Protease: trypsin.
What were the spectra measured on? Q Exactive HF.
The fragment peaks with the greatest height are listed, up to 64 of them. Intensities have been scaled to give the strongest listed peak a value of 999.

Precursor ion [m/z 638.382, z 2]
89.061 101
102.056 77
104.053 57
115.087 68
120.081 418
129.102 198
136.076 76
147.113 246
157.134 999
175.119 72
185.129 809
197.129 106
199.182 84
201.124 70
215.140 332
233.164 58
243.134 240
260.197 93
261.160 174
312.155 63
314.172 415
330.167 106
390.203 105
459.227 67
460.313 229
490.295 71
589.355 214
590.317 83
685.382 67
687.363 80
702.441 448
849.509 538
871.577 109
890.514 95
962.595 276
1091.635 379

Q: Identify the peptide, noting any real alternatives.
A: {"ALELFLESLLK": "near certain"}

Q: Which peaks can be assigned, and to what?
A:
147.113,y1
260.197,y2
460.313,y4
589.355,y5
702.441,y6
849.509,y7
962.595,y8
1091.635,y9
185.129,b2
314.172,b3
129.102,y1-H2O
157.134,a2
201.124,int(SL)
215.140,int(LE-CO)
233.164,int(LF-CO)
243.134,int(LE)
261.160,int(LF)
312.155,int(LES-H2O)
330.167,int(LES)
390.203,int(ELF)
102.056,immonium E
120.081,immonium F

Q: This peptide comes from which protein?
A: Dr1-associated corepressor (Drap1, Q9D6N5), residues 41 to 51.

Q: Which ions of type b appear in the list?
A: b2 and b3.